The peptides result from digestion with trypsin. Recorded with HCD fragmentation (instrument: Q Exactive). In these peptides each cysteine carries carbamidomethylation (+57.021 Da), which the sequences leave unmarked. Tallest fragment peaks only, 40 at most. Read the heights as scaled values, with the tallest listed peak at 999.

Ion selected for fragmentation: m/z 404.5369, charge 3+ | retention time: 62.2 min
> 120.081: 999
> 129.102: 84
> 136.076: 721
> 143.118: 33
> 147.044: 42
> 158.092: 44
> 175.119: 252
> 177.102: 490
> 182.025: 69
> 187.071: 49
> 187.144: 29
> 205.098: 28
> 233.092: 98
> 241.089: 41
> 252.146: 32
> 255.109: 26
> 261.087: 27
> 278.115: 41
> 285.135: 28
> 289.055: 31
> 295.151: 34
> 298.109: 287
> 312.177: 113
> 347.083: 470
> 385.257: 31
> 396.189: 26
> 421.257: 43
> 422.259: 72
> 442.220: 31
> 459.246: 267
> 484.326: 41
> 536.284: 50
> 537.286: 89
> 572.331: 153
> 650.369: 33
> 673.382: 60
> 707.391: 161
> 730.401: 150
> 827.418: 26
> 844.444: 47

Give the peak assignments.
{"120.081": "Imm-F", "136.076": "Imm-Y", "158.092": "y1-NH3", "175.119": "y1", "177.102": "a2", "205.098": "b2", "278.115": "internal YN", "285.135": "internal FH", "295.151": "y2-NH3", "312.177": "y2", "442.220": "y3-NH3", "459.246": "y3", "572.331": "y4", "673.382": "y5", "730.401": "y6", "827.418": "y7-NH3", "844.444": "y7"}

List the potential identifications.
GFYNGTIFHR [0.99]

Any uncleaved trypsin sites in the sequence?
It has none.

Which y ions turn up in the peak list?
y1, y2, y3, y4, y5, y6 and y7.